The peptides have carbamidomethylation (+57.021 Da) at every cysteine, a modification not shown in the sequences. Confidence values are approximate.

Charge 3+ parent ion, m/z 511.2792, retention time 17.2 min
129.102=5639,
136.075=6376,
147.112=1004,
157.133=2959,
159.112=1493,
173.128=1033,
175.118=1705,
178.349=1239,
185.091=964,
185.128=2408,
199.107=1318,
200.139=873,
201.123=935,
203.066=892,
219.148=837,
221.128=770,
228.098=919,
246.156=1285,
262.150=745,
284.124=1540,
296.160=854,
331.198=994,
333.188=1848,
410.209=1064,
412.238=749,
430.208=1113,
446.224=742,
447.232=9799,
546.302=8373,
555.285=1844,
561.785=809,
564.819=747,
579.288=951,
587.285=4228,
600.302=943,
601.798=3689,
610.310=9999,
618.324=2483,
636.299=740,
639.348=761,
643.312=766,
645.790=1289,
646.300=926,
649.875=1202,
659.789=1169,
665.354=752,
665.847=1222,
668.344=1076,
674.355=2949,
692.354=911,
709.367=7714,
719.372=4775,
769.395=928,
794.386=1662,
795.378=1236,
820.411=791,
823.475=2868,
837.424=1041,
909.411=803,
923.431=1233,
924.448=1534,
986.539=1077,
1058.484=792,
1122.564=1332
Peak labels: y1 at 175.12, y2 at 262.15, y3 at 333.19, y4 at 447.23, y5 at 546.30, y6 at 709.37, y7 at 837.42, y8 at 924.45, y10 at 1122.56, y10^2+ at 561.79, y11^2+ at 610.31, y12^2+ at 674.36, b2 at 185.13, b8 at 823.48, b8^2+ at 412.24, b9 at 986.54, y4-NH3 at 430.21, y7-NH3 at 820.41, y7-H2O^2+ at 410.21, y11-NH3^2+ at 601.80, y12-H2O^2+ at 665.35, y12-NH3^2+ at 665.85, a2 at 157.13, internal PT at 199.11, internal AK at 200.14, internal PPT at 296.16, imm(Y) at 136.08
Interpretation: LAKPPTSQYVNASR
How sure: firm, 99%
PTMs: none
Molecular formula: C67H110N20O21
Monoisotopic mass: 1530.8154 Da
Cleavages seen: 11 of 13
Specificity: one end was not made by the enzyme

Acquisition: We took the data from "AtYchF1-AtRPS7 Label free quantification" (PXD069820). Sample: Arabidopsis thaliana. The sample: material: whole seedlings; time: 11 days old. The digest was prepared with trypsin. Recorded with HCD fragmentation (instrument: Orbitrap Fusion Lumos).